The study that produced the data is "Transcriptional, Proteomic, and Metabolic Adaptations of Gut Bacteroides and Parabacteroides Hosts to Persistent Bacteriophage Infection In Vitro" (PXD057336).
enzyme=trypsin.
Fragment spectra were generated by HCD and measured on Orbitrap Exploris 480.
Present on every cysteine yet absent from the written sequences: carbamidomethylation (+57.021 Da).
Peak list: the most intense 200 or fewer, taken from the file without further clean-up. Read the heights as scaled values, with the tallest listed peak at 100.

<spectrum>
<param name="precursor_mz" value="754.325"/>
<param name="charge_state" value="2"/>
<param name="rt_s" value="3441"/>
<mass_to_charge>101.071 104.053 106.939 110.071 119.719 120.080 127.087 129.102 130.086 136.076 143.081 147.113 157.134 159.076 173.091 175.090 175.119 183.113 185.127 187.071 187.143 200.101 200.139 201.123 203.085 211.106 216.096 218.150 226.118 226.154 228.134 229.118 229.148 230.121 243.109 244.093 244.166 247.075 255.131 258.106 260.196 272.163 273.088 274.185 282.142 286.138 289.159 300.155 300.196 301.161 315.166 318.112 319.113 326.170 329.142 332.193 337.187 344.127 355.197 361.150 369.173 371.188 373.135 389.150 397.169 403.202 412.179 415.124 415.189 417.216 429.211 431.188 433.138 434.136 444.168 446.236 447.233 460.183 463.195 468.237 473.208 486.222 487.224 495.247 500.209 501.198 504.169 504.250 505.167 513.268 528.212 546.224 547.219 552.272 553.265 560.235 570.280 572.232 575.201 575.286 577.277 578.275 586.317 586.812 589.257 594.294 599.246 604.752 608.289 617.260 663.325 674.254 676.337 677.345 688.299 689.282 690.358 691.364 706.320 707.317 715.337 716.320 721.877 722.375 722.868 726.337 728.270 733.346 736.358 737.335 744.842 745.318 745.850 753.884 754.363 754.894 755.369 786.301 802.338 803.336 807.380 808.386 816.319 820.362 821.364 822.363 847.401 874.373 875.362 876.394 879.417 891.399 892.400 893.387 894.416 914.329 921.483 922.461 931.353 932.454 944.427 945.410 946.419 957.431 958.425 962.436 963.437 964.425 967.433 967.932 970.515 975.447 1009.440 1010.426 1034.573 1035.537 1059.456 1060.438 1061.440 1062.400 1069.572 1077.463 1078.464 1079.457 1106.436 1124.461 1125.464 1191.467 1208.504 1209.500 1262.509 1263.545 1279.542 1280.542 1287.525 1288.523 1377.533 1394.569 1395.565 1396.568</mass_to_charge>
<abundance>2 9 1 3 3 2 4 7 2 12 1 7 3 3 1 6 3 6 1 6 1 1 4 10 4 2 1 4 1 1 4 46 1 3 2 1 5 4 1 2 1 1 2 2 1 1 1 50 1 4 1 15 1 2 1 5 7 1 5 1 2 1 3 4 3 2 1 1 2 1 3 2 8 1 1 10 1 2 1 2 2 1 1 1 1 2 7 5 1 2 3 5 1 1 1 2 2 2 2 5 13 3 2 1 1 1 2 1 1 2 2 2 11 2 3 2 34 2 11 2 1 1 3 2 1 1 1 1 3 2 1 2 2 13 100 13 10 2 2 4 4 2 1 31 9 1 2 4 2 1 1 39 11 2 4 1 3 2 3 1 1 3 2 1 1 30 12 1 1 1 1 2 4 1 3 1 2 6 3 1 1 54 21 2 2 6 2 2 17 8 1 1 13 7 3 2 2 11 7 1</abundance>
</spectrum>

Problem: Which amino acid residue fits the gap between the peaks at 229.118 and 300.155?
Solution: The gap equals 71.037 and corresponds to alanine (A), which has a residue mass of 71.037.

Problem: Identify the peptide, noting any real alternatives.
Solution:
1) IDAMDAANEMNNAK - fairly high

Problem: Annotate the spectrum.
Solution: 1077.46 -> y(10), 300.16 -> b(3), 229.12 -> b(2), 891.40 -> y(8), 820.36 -> y(7), 962.44 -> y(9), 1078.46 -> y(10) isotope, 1208.50 -> y(11), 318.11 -> DAM internal, 1279.54 -> y(12), 577.28 -> y(5), 963.44 -> y(9) isotope, 892.40 -> y(8) isotope, 706.32 -> y(6), 1394.57 -> y(13), 201.12 -> a(2), 446.24 -> y(4), 821.36 -> y(7) isotope, 104.05 -> immonium M, 433.14 -> DAMD internal, 1209.50 -> y(11) isotope, 129.10 -> y(1)-H2O, 147.11 -> y(1), 1395.57 -> y(13) isotope, 1280.54 -> y(12) isotope, 1060.44 -> y(10)-NH3, 187.07 -> DA internal, 175.09 -> AM-CO internal, 332.19 -> y(3), 546.22 -> b(5), 874.37 -> y(8)-NH3, 301.16 -> b(3) isotope, 203.09 -> AM internal, 218.15 -> y(2), 803.34 -> y(7)-NH3, 247.08 -> MD internal, 200.14 -> y(2)-H2O, 389.15 -> AMDA internal, 230.12 -> b(2) isotope, 528.21 -> b(5)-H2O, 945.41 -> y(9)-NH3, 429.21 -> y(4)-NH3, 688.30 -> b(7), 578.28 -> y(5) isotope, 159.08 -> DA-CO internal, 1061.44 -> y(10)-NH3 isotope, 617.26 -> b(6), 473.21 -> y(9)-NH3++, 130.09 -> y(1)-NH3, 1059.46 -> y(10)-H2O, 745.32 -> prec-H2O++, 802.34 -> b(8), 1191.47 -> y(11)-NH3, 258.11 -> DAA internal, 211.11 -> b(2)-H2O, 1377.53 -> y(13)-NH3, 946.42 -> y(9)-NH3 isotope, 599.25 -> b(6)-H2O, 272.16 -> a(3), 822.36 -> y(7) 2nd isotope, 319.11 -> DAM internal isotope, 282.14 -> b(3)-H2O, 944.43 -> y(9)-H2O, 1262.51 -> y(12)-NH3, 1396.57 -> y(13) 2nd isotope, 604.75 -> y(11)++, 216.10 -> NE-CO internal, 143.08 -> AA internal, 315.17 -> y(3)-NH3, 244.09 -> NE internal
Probable second peptide in the scan: QVEGVGYNQYDDSMTASQNR, 3+, precursor 754.66. Ions: 175.12 -> y(1), 228.13 -> b(2), 504.25 -> y(4), 513.27 -> b(5), 575.29 -> y(5), 676.34 -> y(6), 807.38 -> y(7), 975.45 -> b(9), 1009.44 -> y(9), 1124.46 -> y(10), 1287.53 -> y(11)